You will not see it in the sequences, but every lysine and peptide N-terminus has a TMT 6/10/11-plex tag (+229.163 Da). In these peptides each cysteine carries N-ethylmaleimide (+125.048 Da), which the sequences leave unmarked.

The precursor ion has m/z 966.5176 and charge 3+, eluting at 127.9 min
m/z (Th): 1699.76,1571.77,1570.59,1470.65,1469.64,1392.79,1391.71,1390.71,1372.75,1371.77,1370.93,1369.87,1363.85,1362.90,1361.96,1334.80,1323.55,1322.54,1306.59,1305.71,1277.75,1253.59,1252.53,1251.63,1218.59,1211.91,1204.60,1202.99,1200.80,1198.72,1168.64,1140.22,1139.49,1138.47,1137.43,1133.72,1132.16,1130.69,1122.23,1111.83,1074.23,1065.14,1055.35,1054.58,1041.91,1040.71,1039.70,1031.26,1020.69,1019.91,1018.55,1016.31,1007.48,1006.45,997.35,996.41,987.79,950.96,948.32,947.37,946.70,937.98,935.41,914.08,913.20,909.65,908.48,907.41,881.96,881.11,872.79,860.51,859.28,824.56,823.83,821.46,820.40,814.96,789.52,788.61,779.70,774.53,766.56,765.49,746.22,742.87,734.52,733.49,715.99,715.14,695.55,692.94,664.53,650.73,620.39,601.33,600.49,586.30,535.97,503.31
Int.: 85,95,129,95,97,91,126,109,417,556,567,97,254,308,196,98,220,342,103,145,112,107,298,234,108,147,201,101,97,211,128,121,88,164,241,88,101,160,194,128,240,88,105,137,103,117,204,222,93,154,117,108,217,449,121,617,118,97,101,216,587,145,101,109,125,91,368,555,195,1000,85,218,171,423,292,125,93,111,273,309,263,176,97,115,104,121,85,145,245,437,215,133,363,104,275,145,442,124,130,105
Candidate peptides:
1) GSEKPLEQTFANMVSSLGSGMIR [confident, 99%]
Mods: only the fixed ones | Calculated monoisotopic mass: 2896.5192 Da | Mass error: +4.0 ppm | Intensity explained: 42% | Bonds covered: 13 of 22 | Order taken from the database: G1-K4, P5-L6, S16-L17, G18-M21, I22-R23
Explained peaks: 881.11 b12++, 996.41 b14++, 946.70 b13++, 907.41 y9, 1006.45 y10, 600.49 b7++, 715.14 b9++, 908.48 y9 iso1, 664.53 b8++, 1322.54 y13, 788.61 b10++, 823.83 b11++, 620.39 y6, 1137.43 y11, 1251.63 y12, 1323.55 y13 iso1, 860.51 b4, 1007.48 y10 iso1, 1039.70 b15++, 1138.47 y11 iso1, 1130.69 b17-H2O++, 1019.91 y19++, 1305.71 b21++, 535.97 b6++, 1469.64 y14, 1470.65 y14 iso1, 820.40 y8

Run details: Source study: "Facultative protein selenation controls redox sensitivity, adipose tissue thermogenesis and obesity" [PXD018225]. The analysed material came from Mus musculus. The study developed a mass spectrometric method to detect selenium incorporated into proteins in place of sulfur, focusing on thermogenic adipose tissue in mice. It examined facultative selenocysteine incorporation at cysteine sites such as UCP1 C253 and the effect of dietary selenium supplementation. Cleavage enzyme: trypsin. Fragmentation by CID; spectra measured on LTQ Orbitrap Velos. Low-resolution MS/MS; allow 0.5 m/z on fragment masses.